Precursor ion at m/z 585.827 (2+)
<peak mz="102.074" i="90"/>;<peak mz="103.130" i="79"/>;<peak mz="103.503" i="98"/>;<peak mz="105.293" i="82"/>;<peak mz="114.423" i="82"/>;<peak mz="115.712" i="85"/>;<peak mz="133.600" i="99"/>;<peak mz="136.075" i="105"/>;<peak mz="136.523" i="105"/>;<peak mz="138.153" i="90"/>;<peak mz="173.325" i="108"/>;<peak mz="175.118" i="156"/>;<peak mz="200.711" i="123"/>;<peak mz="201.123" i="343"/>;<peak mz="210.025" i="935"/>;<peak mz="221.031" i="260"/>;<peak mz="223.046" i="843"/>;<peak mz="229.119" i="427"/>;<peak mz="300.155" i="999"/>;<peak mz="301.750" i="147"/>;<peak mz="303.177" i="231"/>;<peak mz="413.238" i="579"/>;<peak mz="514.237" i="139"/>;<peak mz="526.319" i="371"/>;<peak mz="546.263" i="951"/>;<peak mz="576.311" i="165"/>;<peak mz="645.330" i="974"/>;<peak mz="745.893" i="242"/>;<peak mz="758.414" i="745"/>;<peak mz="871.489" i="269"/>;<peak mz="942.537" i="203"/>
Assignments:
- y1 +R, 175.118
- y2 +Q, 303.177
- y5 +GAD, 546.263
- y6 +V, 645.330
- y7 +L, 758.414
- y8 +L, 871.489
- y9 +A, 942.537
- b2 +DL, 229.119
- b3 +A, 300.155
- b4 +L, 413.238
- b5 +L, 526.319
- a2, 201.123
Candidate sequences:
1. DLALLVGADQR: 0.99
Monoisotopic mass: 1169.6404 Da
Backbone bonds with an ion: 7 of 10
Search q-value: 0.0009
Neutral mass: 1169.639 Da
Stretches of unproven order: D1-L2, G7-D9

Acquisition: Digest: trypsin. Instrument: Orbitrap Fusion Lumos.